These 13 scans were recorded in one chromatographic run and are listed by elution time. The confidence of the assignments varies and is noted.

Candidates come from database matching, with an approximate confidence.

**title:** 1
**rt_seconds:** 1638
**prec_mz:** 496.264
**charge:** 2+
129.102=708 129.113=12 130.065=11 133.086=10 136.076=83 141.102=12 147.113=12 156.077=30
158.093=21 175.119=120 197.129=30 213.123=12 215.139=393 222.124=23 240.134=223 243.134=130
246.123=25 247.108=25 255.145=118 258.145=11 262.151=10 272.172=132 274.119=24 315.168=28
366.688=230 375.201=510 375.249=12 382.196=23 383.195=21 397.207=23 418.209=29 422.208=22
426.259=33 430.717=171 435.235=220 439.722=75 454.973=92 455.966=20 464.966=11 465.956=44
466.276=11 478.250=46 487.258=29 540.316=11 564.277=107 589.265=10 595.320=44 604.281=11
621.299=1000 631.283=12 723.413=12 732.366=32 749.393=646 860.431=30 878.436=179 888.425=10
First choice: LEKGEYPR
Confidence: 99%
Formula: C44H70N12O14
Bond coverage: 7 of 7
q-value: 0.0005
Source protein: Beta-crystallin B1 (CRYBB1, P53674)
Residues: 116-123
Fragment annotation: {"129.113": "imm. R", "136.076": "imm. Y", "158.093": "y(1)-17", "175.119": "y(1)", "215.139": "a(2)", "240.134": "int EK-18", "243.134": "b(2)", "255.145": "y(2)-17", "258.145": "int EK", "272.172": "y(2)", "315.168": "int EKG", "366.688": "y(6)-17(2+)", "375.201": "y(6)(2+)", "418.209": "y(3)-17", "430.717": "y(7)-18(2+)", "435.235": "y(3)", "439.722": "y(7)(2+)", "487.258": "parent-18(2+)", "564.277": "y(4)", "621.299": "y(5)", "732.366": "y(6)-17", "749.393": "y(6)", "860.431": "y(7)-18", "878.436": "y(7)"}

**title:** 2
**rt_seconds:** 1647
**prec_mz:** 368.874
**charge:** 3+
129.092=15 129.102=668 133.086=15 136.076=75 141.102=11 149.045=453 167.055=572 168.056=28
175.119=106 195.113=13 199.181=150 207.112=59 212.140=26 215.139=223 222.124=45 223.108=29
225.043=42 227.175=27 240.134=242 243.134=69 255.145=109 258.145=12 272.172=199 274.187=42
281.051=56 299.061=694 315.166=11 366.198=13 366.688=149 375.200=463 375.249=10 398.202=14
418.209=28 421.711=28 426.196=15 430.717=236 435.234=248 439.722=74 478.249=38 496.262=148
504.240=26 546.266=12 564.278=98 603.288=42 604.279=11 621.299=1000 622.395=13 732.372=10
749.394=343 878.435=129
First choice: ILEKGEYPR
Confidence: 99%
Formula: C50H81N13O15
Bond coverage: 8 of 8
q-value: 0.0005
Source protein: Beta-crystallin B1 (CRYBB1, P53674)
Residues: 115-123
Fragment annotation: {"136.076": "imm. Y", "175.119": "y(1)", "199.181": "a(2)", "215.139": "int LE-28", "227.175": "b(2)", "240.134": "int EK-18", "243.134": "int LE", "255.145": "y(2)-17", "258.145": "int EK", "272.172": "y(2)", "315.166": "int EKG", "366.198": "y(6)-18(2+)", "366.688": "y(6)-17(2+)", "375.200": "y(6)(2+)", "418.209": "y(3)-17", "430.717": "y(7)-18(2+)", "435.234": "y(3)", "439.722": "y(7)(2+)", "496.262": "y(8)(2+)", "546.266": "y(4)-18", "564.278": "y(4)", "603.288": "y(5)-18", "621.299": "y(5)", "732.372": "y(6)-17", "749.394": "y(6)", "878.435": "y(7)"}

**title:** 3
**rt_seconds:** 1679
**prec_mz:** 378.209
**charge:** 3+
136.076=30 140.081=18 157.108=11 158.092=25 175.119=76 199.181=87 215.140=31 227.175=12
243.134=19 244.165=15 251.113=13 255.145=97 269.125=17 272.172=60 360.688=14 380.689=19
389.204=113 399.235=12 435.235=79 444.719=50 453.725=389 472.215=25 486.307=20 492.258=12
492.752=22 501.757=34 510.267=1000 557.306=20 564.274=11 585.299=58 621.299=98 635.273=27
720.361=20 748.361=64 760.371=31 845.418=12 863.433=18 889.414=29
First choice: ILERGEYPR
Confidence: 99%
Formula: C50H81N15O15
Bond coverage: 8 of 8
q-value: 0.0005
Source protein: Beta-crystallin A3 (CRYBA1, P05813)
Residues: 87-95
Fragment annotation: {"136.076": "imm. Y", "157.108": "y(1)-18", "158.092": "y(1)-17", "175.119": "y(1)", "199.181": "a(2)", "215.140": "int LE-28", "227.175": "b(2)", "243.134": "int LE", "255.145": "y(2)-17", "272.172": "y(2)", "380.689": "y(6)-17(2+)", "389.204": "y(6)(2+)", "399.235": "int LER", "435.235": "y(3)", "444.719": "y(7)-18(2+)", "453.725": "y(7)(2+)", "472.215": "int ERGE", "501.757": "y(8)-17(2+)", "510.267": "y(8)(2+)", "564.274": "y(4)", "621.299": "y(5)", "760.371": "y(6)-17", "889.414": "y(7)-17"}

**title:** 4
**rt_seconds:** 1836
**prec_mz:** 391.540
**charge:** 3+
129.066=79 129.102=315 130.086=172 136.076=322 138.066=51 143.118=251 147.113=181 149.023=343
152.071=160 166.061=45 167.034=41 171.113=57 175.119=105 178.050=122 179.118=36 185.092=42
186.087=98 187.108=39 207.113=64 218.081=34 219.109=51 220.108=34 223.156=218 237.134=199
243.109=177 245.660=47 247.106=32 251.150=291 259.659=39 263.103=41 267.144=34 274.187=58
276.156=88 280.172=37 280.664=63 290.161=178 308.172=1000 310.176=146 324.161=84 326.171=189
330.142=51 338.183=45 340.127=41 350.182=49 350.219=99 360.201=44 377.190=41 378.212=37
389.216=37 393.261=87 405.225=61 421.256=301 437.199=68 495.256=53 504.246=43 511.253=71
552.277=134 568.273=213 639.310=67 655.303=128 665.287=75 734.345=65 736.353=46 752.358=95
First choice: no confident match

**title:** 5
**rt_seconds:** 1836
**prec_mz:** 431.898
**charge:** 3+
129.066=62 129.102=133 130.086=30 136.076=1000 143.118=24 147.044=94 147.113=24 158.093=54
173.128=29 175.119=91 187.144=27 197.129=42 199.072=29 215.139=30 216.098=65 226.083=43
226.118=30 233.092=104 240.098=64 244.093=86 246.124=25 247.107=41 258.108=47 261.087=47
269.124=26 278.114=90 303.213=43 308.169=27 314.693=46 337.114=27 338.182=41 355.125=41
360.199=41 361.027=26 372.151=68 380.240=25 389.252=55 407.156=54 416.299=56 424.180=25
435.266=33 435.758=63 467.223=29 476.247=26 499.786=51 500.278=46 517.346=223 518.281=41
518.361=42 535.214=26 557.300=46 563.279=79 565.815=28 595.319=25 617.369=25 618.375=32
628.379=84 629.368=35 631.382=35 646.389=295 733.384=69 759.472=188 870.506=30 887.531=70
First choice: YNEQIETLRK
Confidence: 99%
Formula: C56H92N16O19
Bond coverage: 9 of 9
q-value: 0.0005
Source protein: Filensin (BFSP1, Q12934)
Residues: 267-276
Fragment annotation: {"129.102": "y(1)-18", "130.086": "y(1)-17", "136.076": "imm. Y", "147.113": "y(1)", "187.144": "int TL-28", "197.129": "int TL-18", "215.139": "int TL", "216.098": "int NE-28", "226.083": "int NE-18", "240.098": "int EQ-18", "244.093": "int NE", "258.108": "int EQ", "261.087": "b(2)-17", "278.114": "b(2)", "303.213": "y(2)", "314.693": "y(5)-18(2+)", "372.151": "int NEQ", "380.240": "y(6)(2+)", "407.156": "b(3)", "416.299": "y(3)", "435.266": "y(7)-18(2+)", "435.758": "y(7)-17(2+)", "499.786": "y(8)-18(2+)", "500.278": "y(8)-17(2+)", "517.346": "y(4)", "535.214": "b(4)", "557.300": "y(9)-17(2+)", "565.815": "y(9)(2+)", "628.379": "y(5)-18", "629.368": "y(5)-17", "646.389": "y(5)", "759.472": "y(6)", "870.506": "y(7)-17", "887.531": "y(7)"}

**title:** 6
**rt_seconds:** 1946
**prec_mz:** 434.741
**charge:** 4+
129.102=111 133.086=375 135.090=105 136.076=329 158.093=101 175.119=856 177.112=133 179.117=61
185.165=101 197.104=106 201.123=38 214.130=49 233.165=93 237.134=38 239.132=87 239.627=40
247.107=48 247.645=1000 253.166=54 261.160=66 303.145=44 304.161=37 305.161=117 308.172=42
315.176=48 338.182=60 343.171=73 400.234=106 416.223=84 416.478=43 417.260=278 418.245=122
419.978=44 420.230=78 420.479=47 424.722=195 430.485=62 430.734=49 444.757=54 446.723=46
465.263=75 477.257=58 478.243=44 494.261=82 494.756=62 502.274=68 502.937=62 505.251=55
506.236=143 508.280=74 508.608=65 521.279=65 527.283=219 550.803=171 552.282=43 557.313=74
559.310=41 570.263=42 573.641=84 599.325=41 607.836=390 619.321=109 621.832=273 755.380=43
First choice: GRQ(+0.98)YLLRPQEYRR
Confidence: 98%
Formula: C76H122N26O21
Bond coverage: 8 of 12
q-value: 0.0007
Source protein: Gamma-crystallin C (CRYGC, P07315)
Residues: 141-153
Fragment annotation: {"136.076": "imm. Y", "158.093": "y(1)-17", "175.119": "y(1)", "197.104": "b(2)-17", "214.130": "b(2)", "239.132": "y(3)-17(2+)", "247.645": "y(3)(2+)", "315.176": "a(3)", "343.171": "b(3)", "424.722": "y(6)(2+)", "430.485": "parent-17(4+)", "430.734": "parent-17(4+) isotope", "444.757": "b(7)(2+)", "465.263": "y(10)(3+)", "477.257": "y(3)-17", "478.243": "a(4)", "494.261": "y(7)-17(2+)", "506.236": "b(4)", "508.280": "y(11)(3+)", "521.279": "b(12)(3+)", "550.803": "y(8)-17(2+)", "557.313": "b(9)(2+)", "559.310": "y(8)(2+)", "619.321": "b(5)", "621.832": "b(10)(2+)"}

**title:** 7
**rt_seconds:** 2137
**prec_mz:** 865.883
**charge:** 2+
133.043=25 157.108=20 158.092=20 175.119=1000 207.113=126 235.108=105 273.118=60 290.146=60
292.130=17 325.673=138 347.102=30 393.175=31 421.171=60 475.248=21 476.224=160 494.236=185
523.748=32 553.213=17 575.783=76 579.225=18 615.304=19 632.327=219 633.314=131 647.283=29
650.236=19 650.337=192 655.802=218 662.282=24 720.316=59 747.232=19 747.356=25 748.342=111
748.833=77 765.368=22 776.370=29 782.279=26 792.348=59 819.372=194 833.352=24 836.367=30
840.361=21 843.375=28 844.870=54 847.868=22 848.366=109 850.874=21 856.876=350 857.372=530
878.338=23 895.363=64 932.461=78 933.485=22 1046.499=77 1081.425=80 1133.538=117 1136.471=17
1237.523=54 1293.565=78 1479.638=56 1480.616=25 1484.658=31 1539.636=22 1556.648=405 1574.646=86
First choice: FSGEC(+57.02)SNLADRGFDR
Confidence: 99%
Formula: C71H107N23O26S
Bond coverage: 12 of 14
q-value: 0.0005
Source protein: Beta-crystallin B1 (CRYBB1, P53674)
Residues: 76-90
Fragment annotation: {"133.043": "imm. C(cam)", "157.108": "y(1)-18", "158.092": "y(1)-17", "175.119": "y(1)", "207.113": "a(2)", "235.108": "b(2)", "273.118": "y(2)-17", "290.146": "y(2)", "292.130": "b(3)", "347.102": "int GEC(+57.02)", "393.175": "a(4)", "421.171": "b(4)", "475.248": "y(8)(2+)", "476.224": "y(4)-18", "494.236": "y(4)", "575.783": "y(10)(2+)", "632.327": "y(5)-18", "633.314": "y(5)-17", "647.283": "y(11)-17(2+)", "650.337": "y(5)", "655.802": "y(11)(2+)", "720.316": "y(12)(2+)", "747.356": "y(6)-18", "748.342": "y(6)-17", "748.833": "y(13)(2+)", "765.368": "y(6)", "782.279": "b(7)", "792.348": "y(14)(2+)", "819.372": "y(7)-17", "856.876": "parent-18(2+)", "857.372": "parent-17(2+)", "878.338": "b(8)-17", "895.363": "b(8)", "932.461": "y(8)-17", "1046.499": "y(9)-17", "1081.425": "b(10)", "1133.538": "y(10)-17", "1237.523": "b(11)", "1293.565": "y(11)-17", "1479.638": "y(13)-17", "1556.648": "b(14)"}

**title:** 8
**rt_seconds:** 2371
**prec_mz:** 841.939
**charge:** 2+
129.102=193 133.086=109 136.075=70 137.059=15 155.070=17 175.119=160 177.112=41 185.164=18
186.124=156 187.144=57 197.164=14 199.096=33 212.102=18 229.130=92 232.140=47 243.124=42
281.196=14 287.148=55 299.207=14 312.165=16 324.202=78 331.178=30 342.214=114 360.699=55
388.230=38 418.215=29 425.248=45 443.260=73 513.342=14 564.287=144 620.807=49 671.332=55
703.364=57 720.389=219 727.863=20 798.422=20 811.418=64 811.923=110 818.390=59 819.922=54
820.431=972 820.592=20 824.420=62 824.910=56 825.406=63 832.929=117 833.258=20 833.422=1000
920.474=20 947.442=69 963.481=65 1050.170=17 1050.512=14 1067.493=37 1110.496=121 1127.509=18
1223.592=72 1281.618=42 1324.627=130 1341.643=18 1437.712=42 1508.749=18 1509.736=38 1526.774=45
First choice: (+43.01)-GKITLYEDRGFQGR
Confidence: 50%
Alternatives: GK(+43.01)ITLYEDRGFQGR, probability 35%
The fragments leave the site open.
Source protein: Gamma-crystallin D (CRYGD, P07320)
Residues: 2-15
Fragment annotation (first sequence): {"136.075": "imm. Y", "175.119": "y(1)", "212.102": "b(2)-17", "229.130": "b(2)", "232.140": "y(2)", "324.202": "b(3)-18", "342.214": "b(3)", "418.215": "y(7)(2+)", "425.248": "b(4)-18", "443.260": "b(4)", "564.287": "y(5)", "620.807": "y(10)(2+)", "671.332": "y(11)(2+)", "703.364": "y(6)-17", "720.389": "y(6)", "727.863": "y(12)(2+)", "818.390": "y(7)-17", "832.929": "parent-18(2+)", "833.422": "parent-17(2+)", "947.442": "y(8)-17", "963.481": "b(8)", "1110.496": "y(9)-17", "1127.509": "y(9)", "1223.592": "y(10)-17", "1324.627": "y(11)-17", "1341.643": "y(11)", "1437.712": "y(12)-17", "1508.749": "b(13)"}

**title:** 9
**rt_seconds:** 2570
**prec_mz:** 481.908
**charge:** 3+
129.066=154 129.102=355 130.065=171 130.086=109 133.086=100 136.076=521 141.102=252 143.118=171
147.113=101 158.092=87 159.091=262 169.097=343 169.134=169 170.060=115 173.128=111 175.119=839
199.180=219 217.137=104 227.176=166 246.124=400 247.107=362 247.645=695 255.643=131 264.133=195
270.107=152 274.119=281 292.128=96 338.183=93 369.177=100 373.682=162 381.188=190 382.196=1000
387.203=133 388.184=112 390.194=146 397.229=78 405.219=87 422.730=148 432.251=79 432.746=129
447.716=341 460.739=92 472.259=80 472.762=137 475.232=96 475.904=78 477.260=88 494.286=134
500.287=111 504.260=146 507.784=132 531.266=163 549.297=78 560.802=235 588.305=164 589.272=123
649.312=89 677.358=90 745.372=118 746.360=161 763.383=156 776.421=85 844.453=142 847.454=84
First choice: no peptide assigned

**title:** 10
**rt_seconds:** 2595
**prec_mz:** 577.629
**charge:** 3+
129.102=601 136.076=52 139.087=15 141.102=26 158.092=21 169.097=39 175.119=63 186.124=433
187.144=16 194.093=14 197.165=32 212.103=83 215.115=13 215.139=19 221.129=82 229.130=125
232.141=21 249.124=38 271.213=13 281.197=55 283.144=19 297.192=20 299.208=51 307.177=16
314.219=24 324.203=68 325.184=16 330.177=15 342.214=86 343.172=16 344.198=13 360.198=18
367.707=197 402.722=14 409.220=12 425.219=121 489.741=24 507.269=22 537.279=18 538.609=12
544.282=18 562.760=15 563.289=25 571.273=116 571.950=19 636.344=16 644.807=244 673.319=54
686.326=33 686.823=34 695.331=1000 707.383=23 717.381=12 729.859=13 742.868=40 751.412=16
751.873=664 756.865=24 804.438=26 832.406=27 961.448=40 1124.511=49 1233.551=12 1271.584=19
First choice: GK(+43.01)ITFYEDRAFQGR
Confidence: 65%
Alternatives: (+43.01)-GKITFYEDRAFQGR, probability 20%
The fragments leave the site open.
Fragment annotation (first sequence): {"136.076": "imm. Y", "158.092": "y(1)-17", "175.119": "y(1)", "187.144": "int IT-28", "212.103": "b(2)-17", "215.115": "y(2)-17", "215.139": "int IT", "221.129": "int TF-28", "229.130": "b(2)", "232.141": "y(2)", "249.124": "int TF", "314.219": "a(3)", "324.203": "b(3)-18", "325.184": "b(3)-17", "342.214": "b(3)", "343.172": "y(3)-17", "360.198": "y(3)", "367.707": "y(6)(2+)", "425.219": "y(7)(2+)", "489.741": "y(8)(2+)", "507.269": "y(4)", "562.760": "y(9)-17(2+)", "571.273": "y(9)(2+)", "571.950": "parent-17(3+)", "644.807": "y(10)(2+)", "686.823": "y(11)-17(2+)", "695.331": "y(11)(2+)", "717.381": "y(6)-17", "742.868": "y(12)-18(2+)", "751.873": "y(12)(2+)", "832.406": "y(7)-17", "961.448": "y(8)-17", "1124.511": "y(9)-17", "1271.584": "y(10)-17"}

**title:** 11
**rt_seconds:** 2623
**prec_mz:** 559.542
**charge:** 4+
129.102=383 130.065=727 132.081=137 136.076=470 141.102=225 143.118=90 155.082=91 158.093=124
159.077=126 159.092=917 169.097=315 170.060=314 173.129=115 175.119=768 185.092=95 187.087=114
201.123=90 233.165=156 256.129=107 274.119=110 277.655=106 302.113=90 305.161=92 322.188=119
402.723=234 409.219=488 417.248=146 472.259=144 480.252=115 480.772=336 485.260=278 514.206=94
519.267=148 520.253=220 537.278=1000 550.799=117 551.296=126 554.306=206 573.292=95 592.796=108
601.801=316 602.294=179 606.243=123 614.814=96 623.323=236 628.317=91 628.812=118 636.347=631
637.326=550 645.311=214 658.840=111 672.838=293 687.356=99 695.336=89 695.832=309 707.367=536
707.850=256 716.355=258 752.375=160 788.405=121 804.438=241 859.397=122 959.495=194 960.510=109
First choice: EYRK(+57.02)PIDWGAASPAVQSFR
Confidence: 25%
Alternatives: (+57.02)-EYRKPIDWGAASPAVQSFR, probability 25%; EYRKPID(+57.02)WGAASPAVQSFR, probability 10%; E(+57.02)YRKPIDWGAASPAVQSFR, probability 10%; something else, probability 30%
The fragments leave the site open.
Fragment annotation (first sequence): {"136.076": "imm. Y", "141.102": "int PA-28", "158.093": "y(1)-17", "159.077": "int AS", "159.092": "imm. W", "169.097": "int PA", "175.119": "y(1)", "185.092": "int SP", "256.129": "int ASP", "274.119": "int DW-28", "302.113": "int DW", "305.161": "y(2)-17", "322.188": "y(2)", "402.723": "y(7)(2+)", "409.219": "y(3)", "480.252": "b(7)(2+)", "519.267": "y(4)-18", "520.253": "y(4)-17", "537.278": "y(4)", "573.292": "b(8)(2+)", "592.796": "b(9)-18(2+)", "601.801": "b(9)(2+)", "628.317": "b(10)-18(2+)", "628.812": "b(10)-17(2+)", "636.347": "y(5)", "637.326": "b(10)(2+)", "672.838": "b(11)(2+)", "716.355": "b(12)(2+)", "804.438": "y(7)", "959.495": "b(7)"}

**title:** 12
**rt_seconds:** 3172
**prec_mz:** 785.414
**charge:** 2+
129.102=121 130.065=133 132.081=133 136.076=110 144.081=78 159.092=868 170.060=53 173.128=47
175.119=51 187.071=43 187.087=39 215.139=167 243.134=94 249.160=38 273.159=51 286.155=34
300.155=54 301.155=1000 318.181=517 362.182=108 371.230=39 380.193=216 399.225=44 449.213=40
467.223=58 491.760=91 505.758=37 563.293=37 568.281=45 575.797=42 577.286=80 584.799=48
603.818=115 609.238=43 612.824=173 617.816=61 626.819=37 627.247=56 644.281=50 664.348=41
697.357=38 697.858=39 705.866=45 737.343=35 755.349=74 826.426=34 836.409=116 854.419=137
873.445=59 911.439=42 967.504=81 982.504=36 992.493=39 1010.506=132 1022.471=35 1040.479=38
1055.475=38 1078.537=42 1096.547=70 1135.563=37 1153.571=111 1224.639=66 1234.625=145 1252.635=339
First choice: EIHSC(+57.02)KVLEGVWI
Confidence: 99%
Formula: C71H112N18O20S
Bond coverage: 9 of 12
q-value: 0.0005
Source protein: Gamma-crystallin S (CRYGS, P22914)
Residues: 126-138
Fragment annotation: {"159.092": "imm. W", "187.071": "int EG", "215.139": "a(2)", "243.134": "b(2)", "286.155": "int VW", "300.155": "int LEG", "318.181": "y(2)", "362.182": "b(3)-18", "380.193": "b(3)", "399.225": "int VLEG", "449.213": "b(4)-18", "467.223": "b(4)", "568.281": "b(10)-18(2+)", "577.286": "b(10)(2+)", "609.238": "b(5)-18", "617.816": "b(11)-18(2+)", "626.819": "b(11)(2+)", "664.348": "y(11)(2+)", "737.343": "b(6)-18", "755.349": "b(6)", "826.426": "a(7)", "836.409": "b(7)-18", "854.419": "b(7)", "967.504": "b(8)", "1078.537": "b(9)-18", "1096.547": "b(9)", "1135.563": "b(10)-18", "1153.571": "b(10)", "1224.639": "a(11)", "1234.625": "b(11)-18", "1252.635": "b(11)"}

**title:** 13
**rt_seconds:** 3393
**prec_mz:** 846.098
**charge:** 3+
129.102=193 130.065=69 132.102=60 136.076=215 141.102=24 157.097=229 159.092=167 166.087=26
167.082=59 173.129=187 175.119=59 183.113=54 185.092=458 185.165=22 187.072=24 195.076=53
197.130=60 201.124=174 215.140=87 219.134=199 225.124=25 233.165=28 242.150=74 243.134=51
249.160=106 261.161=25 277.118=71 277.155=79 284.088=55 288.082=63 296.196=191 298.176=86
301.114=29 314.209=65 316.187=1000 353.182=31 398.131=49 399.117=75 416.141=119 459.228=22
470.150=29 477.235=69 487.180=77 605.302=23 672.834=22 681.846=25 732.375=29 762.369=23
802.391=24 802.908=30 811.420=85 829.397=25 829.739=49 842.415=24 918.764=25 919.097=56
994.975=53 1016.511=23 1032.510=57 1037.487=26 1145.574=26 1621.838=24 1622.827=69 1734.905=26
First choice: ISLFEGANFKGNTIEIQGDDAPSL
Confidence: 90%
Formula: C112H174N28O39
Bond coverage: 7 of 23
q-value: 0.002
Source protein: Beta-crystallin B1 (CRYBB1, P53674)
Residues: 151-174
Fragment annotation: {"132.102": "y(1)", "173.129": "a(2)", "183.113": "b(2)-18", "201.124": "b(2)", "219.134": "y(2)", "288.082": "int GDD", "296.196": "b(3)-18", "298.176": "y(3)-18", "301.114": "int QGD", "314.209": "b(3)", "316.187": "y(3)", "416.141": "int QGDD", "477.235": "int SLFE", "681.846": "b(13)-17(2+)", "802.908": "b(15)-17(2+)", "811.420": "b(15)(2+)", "1621.838": "b(15)", "1734.905": "b(16)"}

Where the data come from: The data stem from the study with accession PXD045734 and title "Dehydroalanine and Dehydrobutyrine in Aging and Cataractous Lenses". The analysed material came from Homo sapiens. Sample conditions: material: lens fiber cells; extract: urea-insoluble fraction; lens region: outer nucleus. Digestion enzyme: trypsin. Fragment spectra were generated by HCD and measured on Q Exactive.